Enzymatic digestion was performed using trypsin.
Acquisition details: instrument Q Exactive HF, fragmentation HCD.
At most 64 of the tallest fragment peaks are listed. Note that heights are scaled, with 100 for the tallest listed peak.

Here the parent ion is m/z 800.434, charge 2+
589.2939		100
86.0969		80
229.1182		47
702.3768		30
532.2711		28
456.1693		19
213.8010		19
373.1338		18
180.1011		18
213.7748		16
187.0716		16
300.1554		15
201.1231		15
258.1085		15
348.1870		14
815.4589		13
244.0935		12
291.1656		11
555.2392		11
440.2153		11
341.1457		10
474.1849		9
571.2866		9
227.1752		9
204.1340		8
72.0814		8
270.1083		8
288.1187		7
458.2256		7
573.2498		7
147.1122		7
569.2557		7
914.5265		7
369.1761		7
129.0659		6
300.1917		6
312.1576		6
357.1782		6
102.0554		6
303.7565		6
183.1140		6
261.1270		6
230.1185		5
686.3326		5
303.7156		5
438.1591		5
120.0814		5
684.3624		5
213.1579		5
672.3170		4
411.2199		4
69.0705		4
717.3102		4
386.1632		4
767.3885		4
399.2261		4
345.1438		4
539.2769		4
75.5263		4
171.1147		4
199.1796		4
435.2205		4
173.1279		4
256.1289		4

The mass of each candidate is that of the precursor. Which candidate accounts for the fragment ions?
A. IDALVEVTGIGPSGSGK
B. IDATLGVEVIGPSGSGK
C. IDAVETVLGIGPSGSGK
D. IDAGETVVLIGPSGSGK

Choose D, IDAGETVVLIGPSGSGK. b and y ions with a match: 10 for A, 10 for B, 11 for C and 14 for D.

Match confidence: highly likely
Assignments: y7 = 589.29, Imm-L/I = 86.10, b2 = 229.12, y8 = 702.38, y6 = 532.27, int. DAGE = 373.13, int. DA = 187.07, b3 = 300.16, a2 = 201.12, int. AGE = 258.11, y4 = 348.19, y9 = 815.46, int. DAG = 244.09, y3 = 291.17, y7-H2O = 571.29, int. LI = 227.18, y2 = 204.13, Imm-V = 72.08, int. GET-H2O = 270.11, int. GET = 288.12, y1 = 147.11, b6-H2O = 569.26, y10 = 914.53, int. AG = 129.07, int. TVV = 300.19, b4 = 357.18, Imm-E = 102.06, b7 = 686.33, y8-H2O = 684.36, int. VL = 213.16, int. PSGSG = 386.16, b8-H2O = 767.39, y9-H2O++ = 399.23, int. LI-CO = 199.18, y5 = 435.22